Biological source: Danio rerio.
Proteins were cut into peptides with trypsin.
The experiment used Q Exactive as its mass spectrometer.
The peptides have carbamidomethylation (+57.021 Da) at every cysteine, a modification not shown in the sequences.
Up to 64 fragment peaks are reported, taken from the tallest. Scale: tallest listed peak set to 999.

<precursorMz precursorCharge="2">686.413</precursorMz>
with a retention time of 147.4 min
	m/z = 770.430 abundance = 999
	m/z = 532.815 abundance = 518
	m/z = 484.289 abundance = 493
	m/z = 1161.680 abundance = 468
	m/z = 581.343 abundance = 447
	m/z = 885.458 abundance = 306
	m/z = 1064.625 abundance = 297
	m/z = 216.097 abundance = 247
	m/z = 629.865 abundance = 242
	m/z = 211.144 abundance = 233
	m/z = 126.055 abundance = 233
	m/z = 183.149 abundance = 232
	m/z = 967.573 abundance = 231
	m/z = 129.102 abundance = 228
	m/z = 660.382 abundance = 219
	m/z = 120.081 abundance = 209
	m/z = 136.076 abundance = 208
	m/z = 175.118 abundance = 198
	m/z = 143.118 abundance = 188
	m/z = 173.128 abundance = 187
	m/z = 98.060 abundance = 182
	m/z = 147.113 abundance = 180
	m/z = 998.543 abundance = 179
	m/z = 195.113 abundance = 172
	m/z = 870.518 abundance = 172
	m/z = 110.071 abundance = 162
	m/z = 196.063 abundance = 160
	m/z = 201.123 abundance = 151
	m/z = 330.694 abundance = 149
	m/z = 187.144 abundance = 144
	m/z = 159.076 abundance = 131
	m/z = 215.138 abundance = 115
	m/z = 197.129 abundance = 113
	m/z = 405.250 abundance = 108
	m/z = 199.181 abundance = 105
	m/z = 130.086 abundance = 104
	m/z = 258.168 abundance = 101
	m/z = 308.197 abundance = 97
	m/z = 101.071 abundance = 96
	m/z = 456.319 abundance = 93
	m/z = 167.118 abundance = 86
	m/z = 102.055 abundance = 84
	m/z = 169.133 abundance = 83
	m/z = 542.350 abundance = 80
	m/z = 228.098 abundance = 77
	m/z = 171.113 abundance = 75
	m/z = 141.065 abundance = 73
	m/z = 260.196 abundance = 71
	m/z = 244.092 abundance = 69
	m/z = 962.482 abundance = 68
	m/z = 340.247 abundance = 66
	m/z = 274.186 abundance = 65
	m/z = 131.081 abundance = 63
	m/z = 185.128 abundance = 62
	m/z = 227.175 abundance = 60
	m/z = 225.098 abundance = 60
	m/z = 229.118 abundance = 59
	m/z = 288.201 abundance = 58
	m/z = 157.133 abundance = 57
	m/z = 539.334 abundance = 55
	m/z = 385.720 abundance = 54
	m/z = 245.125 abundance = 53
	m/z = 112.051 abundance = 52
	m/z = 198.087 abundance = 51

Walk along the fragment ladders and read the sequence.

Precursor record: m/z 686.413 | charge 2+ | neutral mass 1370.811 Da.

Starting from water plus a proton (19.018), the y series reads from the C-terminus:
y1 175.118: +156.100 = R
y? 660.382: +485.264 = an unresolved gap
y? 870.518: +210.136 = a gap consistent with L/I + P
y? 967.573: +97.055 = P
y? 1064.625: +97.052 = P
y? 1161.680: +97.055 = P
Gap from the last y ion to MH+: 210.14 = a gap consistent with L/I + P

b ions: N-terminus first, starting mass one proton (1.007):
b2 211.144: +210.137 = a gap consistent with L/I + P
b3 308.197: +97.053 = P
b4 405.250: +97.053 = P

That gives <gap 210.137>PPP<gap 210.136><gap 485.264>R; these steps do not settle the rest.

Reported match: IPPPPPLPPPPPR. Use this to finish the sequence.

- IP: calculated 210.137, observed 210.137
- PL: calculated 210.137, observed 210.136
- PPPPP: calculated 485.264, observed 485.264
Peptide mass: 1370.807 Da (calculated).

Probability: 99%
What each peak is: 532.815 y10 2+, 484.289 y9 2+, 1161.680 y11, 581.343 y11 2+, 1064.625 y10, 629.865 y12 2+, 211.144 b2, 183.149 a2, 967.573 y9, 660.382 y6, 175.118 y1, 870.518 y8, 330.694 y6 2+, 405.250 b4, 308.197 b3